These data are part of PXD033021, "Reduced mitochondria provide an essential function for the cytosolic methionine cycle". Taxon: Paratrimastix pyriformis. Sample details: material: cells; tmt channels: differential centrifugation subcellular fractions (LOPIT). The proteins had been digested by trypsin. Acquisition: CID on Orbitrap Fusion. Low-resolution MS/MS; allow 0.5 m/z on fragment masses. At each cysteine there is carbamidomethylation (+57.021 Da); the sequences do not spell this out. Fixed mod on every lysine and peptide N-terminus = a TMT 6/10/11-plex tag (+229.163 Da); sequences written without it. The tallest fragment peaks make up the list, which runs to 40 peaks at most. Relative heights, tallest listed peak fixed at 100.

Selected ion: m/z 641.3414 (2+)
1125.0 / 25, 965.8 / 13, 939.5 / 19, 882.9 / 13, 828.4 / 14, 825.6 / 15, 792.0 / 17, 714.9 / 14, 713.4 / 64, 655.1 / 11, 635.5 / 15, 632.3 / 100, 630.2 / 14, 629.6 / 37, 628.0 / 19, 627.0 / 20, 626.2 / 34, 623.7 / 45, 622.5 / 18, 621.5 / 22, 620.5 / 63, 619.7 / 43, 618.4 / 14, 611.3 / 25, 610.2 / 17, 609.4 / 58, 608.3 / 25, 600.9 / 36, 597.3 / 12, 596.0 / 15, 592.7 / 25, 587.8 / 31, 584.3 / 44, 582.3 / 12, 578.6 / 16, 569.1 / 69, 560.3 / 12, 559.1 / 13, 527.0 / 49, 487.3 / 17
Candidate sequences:
1) SHDGEALPAR	very high, 99%
Intensity explained: 33%
Bond coverage: 5 of 9
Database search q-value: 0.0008
From protein: Uncharacterized protein (PAPYR_4280, A0ABQ8UM73)
Protein positions: 51-60
What each peak is: [(527.0, "y5"), (569.1, "b3"), (608.3, "b4-H2O"), (626.2, "b4"), (632.3, "prec-H2O²⁺"), (713.4, "y7"), (828.4, "y8"), (939.5, "b7")]